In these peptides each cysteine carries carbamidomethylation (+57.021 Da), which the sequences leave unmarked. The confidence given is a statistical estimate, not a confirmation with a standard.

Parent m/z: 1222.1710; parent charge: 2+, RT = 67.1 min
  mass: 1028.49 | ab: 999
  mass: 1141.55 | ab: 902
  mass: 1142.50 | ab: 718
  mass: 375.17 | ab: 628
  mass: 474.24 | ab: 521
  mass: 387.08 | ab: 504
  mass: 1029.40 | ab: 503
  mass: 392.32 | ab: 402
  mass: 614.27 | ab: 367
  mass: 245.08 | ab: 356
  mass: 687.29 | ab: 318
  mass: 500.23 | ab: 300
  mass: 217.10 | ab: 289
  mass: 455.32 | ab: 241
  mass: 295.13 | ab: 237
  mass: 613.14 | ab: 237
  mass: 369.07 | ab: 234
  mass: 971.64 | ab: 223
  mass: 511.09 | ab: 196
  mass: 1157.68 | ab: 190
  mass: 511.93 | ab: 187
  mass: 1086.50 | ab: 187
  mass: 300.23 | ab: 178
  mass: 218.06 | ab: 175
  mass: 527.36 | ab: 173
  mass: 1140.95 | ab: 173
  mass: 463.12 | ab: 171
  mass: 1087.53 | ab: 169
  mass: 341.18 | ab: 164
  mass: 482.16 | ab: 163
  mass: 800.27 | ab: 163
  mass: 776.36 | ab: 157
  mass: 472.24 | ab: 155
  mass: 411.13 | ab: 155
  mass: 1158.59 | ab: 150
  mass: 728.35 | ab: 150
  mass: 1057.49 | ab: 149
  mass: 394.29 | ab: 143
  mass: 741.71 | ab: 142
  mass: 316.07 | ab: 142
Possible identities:
1. AEGEILYEGLNILGGNINVVSLR 99%
Mods: none
Calculated mass: 2442.3118 Da
Intensity explained: 60%
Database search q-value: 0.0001
Order not fixed by the main ion series: A1-E4, E8-G9, L10-I12, G15-N16, N18-V19, S21-R23
Interpreted peaks: 1028.49 [y10], 1141.55 [y11], 1142.50 [y11+i], 375.17 [y3], 474.24 [y4], 387.08 [b4], 1029.40 [y10+i], 687.29 [y6], 500.23 [b5], 613.14 [b6], 369.07 [b4-H2O], 971.64 [y9], 482.16 [b5-H2O], 800.27 [y7], 776.36 [b7], 472.24 [a5], 1057.49 [b10-H2O], 741.71 [y14^2]

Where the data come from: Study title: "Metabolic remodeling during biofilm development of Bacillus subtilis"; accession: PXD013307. The sample was taken from Bacillus subtilis subsp. subtilis NCIB 3610 = ATCC 6051 = DSM 10. Time-resolved study of metabolic remodeling during pellicle biofilm development in Bacillus subtilis, combining metabolomics, transcriptomics and proteomics. Biofilm cells were sampled at time points from 8 to 32 hours of growth; these runs are proteomic analyses of late biofilm time points. Experimental condition: strain: NCIB 3610; material: pellicle biofilm cells; time: 32 h. Digestion: trypsin. The peptide ions were fragmented by HCD. MS2 resolution: low (0.5 m/z tolerance).